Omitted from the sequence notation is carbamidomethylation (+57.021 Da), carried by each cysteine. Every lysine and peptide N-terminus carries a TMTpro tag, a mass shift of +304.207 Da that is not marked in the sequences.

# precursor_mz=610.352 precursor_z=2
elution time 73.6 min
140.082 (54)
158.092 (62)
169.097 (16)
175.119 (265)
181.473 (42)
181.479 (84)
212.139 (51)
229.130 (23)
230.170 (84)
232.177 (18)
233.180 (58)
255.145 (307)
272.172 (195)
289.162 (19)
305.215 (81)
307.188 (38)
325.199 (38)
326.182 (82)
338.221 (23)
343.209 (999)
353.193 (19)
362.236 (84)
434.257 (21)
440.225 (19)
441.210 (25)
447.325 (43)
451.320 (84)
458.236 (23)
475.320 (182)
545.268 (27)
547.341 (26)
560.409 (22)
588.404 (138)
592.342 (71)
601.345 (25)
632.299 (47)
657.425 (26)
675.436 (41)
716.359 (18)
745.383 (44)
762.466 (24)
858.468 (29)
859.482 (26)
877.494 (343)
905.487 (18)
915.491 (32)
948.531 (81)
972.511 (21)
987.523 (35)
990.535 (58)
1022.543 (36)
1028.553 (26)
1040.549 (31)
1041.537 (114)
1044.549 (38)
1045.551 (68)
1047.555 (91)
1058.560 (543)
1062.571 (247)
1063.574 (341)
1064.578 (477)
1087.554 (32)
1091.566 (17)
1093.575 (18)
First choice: GLLSSDAPR (confidence 0.99)
Mods: only the fixed ones | Molecular formula: C46[13C]7H91N13[15N]2O17 | Calculated mass: 1218.6893 Da | Cleavages seen: 8 of 8 | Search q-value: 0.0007 | Order not fixed by the main ion series: none
Interpreted peaks:
  158.092 y1-17
  169.097 internal-AP
  175.119 y1
  255.145 y2-17
  272.172 y2
  305.215 intact tag
  325.199 y3-18
  326.182 y3-17
  343.209 y3
  362.236 b1
  440.225 y4-18
  441.210 y4-17
  447.325 a2
  458.236 y4
  475.320 b2
  545.268 y5
  560.409 a3
  588.404 b3
  601.345 p-18^2
  632.299 y6
  657.425 b4-18
  675.436 b4
  745.383 y7
  762.466 b5
  858.468 y8
  859.482 b6-18
  877.494 b6
  948.531 b7

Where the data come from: The study's record names Homo sapiens and Mus musculus. Recorded for this sample: run type: fraction series; material: hippocampus; tmt channels: wild type and Crbn knockout mice (4 each); fraction: 7. Digestion enzyme: trypsin. Mass spectrometer Orbitrap Eclipse, fragmentation HCD.